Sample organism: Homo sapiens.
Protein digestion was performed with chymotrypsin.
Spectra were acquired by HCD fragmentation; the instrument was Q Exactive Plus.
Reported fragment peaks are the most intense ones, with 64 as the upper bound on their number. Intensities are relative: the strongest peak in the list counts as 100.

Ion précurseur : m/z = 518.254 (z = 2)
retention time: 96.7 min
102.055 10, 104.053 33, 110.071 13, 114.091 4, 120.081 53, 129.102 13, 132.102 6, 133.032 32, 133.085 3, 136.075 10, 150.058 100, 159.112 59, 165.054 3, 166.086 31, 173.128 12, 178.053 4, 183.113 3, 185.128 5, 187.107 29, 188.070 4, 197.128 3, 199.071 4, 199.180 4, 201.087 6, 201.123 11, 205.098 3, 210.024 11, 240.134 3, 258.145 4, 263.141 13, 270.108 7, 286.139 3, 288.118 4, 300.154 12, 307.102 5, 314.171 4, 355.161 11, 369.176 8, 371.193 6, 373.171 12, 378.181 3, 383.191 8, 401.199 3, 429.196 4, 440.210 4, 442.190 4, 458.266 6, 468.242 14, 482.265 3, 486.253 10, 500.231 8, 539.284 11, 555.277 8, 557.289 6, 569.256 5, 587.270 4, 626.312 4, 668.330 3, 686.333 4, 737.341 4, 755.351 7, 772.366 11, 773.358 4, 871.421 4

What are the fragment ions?
150.058 y1 +M, 263.141 y2 +I, 187.107 b2 +SV, 258.145 b3 +A, 373.171 b4 +D, 486.253 b5 +L, 557.289 b6 +A, 686.333 b7 +E, 773.358 b8 +S, 240.134 b3-H2O, 355.161 b4-H2O, 468.242 b5-H2O, 539.284 b6-H2O, 668.330 b7-H2O, 755.351 b8-H2O, 159.112 a2, 173.128 SI-CO internal, 183.113 SI-H2O internal, 185.128 LA internal, 201.087 AE internal, 201.123 SI internal, 270.108 AES-H2O internal, 286.139 VAD internal, 288.118 AES internal, 300.154 ADL internal, 314.171 LAE internal, 371.193 ADLA internal, 401.199 LAES internal, 429.196 DLAE internal, 102.055 imm(E), 104.053 imm(M)

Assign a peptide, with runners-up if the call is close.
SVADLAESIM
Est. probability: 0.99

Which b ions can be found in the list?
b2, b3, b4, b5, b6, b7 and b8.

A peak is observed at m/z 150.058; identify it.
The m/z 150.058 peak is y1, meaning the last residue (M), charge 1+.

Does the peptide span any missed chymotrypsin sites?
Yes; the enzyme missed 1, after L5.